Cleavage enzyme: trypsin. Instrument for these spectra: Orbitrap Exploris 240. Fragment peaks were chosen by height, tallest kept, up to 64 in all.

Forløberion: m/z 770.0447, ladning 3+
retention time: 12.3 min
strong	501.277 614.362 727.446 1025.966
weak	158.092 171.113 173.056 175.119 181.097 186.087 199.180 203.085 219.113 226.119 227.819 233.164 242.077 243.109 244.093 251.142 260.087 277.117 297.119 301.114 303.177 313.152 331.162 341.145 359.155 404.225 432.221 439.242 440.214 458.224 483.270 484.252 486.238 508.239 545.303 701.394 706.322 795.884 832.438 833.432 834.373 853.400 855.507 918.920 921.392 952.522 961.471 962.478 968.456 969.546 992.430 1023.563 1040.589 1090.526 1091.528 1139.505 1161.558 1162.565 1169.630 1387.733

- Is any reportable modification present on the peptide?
  No, none to report.

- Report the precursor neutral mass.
  Subtract 1.00728 from the m/z and multiply the result by 3: 2307.112 Da.

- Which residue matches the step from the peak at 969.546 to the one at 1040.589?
  It works out to 71.043, which fits alanine (A) (residue mass 71.037).

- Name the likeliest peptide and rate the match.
  1. DGSVVDQGYAFEANQLIPTGAR [99%]

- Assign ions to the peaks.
  - 158.092: y1-NH3
- 173.056: b2
- 175.119: y1
- 186.087: QG internal
- 219.113: AF internal
- 242.077: b3-H2O
- 243.109: NQ internal
- 244.093: DQ internal
- 251.142: y5 2+
- 260.087: b3
- 277.117: FE internal
- 301.114: DQG internal
- 303.177: y3
- 331.162: a4
- 341.145: b4-H2O
- 359.155: b4
- 404.225: y4
- 440.214: b5-H2O
- 458.224: b5
- 483.270: y5-H2O
- 484.252: y5-NH3
- 501.277: y5
- 614.362: y6
- 727.446: y7
- 855.507: y8
- 921.392: b9
- 952.522: y9-NH3
- 969.546: y9
- 992.430: b10
- 1023.563: y10-NH3
- 1040.589: y10
- 1139.505: b11
- 1169.630: y11
- 1387.733: y13

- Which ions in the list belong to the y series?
  y1, y3, y4, y5, y6, y7, y8, y9, y10, y11 and y13.

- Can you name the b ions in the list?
  b2, b3, b4, b5, b9, b10 and b11.

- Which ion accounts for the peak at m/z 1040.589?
  m/z: 1040.589 | Ion: y10 | Description: the last 10 residues (ANQLIPTGAR), charge 1+

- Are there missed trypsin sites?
  Missed cleavages: none.